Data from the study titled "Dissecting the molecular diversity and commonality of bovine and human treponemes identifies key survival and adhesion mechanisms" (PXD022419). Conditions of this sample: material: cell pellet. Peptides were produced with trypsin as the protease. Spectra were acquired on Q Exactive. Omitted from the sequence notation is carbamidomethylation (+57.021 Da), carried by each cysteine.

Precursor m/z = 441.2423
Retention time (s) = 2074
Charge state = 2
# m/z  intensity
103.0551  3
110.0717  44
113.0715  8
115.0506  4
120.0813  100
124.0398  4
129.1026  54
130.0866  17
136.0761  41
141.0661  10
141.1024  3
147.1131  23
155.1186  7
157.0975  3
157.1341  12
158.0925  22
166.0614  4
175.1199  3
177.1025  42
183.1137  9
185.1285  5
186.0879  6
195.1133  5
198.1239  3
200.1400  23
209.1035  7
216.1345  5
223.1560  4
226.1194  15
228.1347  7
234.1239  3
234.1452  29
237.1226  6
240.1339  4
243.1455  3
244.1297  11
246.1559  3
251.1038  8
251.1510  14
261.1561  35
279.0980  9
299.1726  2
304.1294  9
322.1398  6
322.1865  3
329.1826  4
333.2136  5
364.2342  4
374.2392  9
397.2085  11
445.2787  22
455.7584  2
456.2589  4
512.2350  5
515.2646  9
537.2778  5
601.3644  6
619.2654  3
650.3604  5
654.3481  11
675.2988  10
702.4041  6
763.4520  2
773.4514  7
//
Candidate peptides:
  NLSSFVSK (95%)
Mods: none
Calculated monoisotopic mass: 880.4654 Da
Mass error: +5.2 ppm
Bonds covered: 4 of 7
Protein match: Glycosyl transferase family 1 domain-containing protein (HMPREF9195_00455, A0AA87TFP4)
Fragment ions:
immonium F	120.0813
y1-18	129.1026
y1-17	130.0866
y1	147.1131
a2	200.1400
y2-18	216.1345
b2	228.1347
y2	234.1452
int(SSF-18)	304.1294
int(SSF)	322.1398
y3	333.2136
y6	654.3481
Probable co-eluting peptide: NALLHATGVAINK/3 at m/z 441.26, with b2 186.0879, y2 261.1561, b3 299.1726, y3 374.2392, y4 445.2787, y6 601.3644, y8 773.4514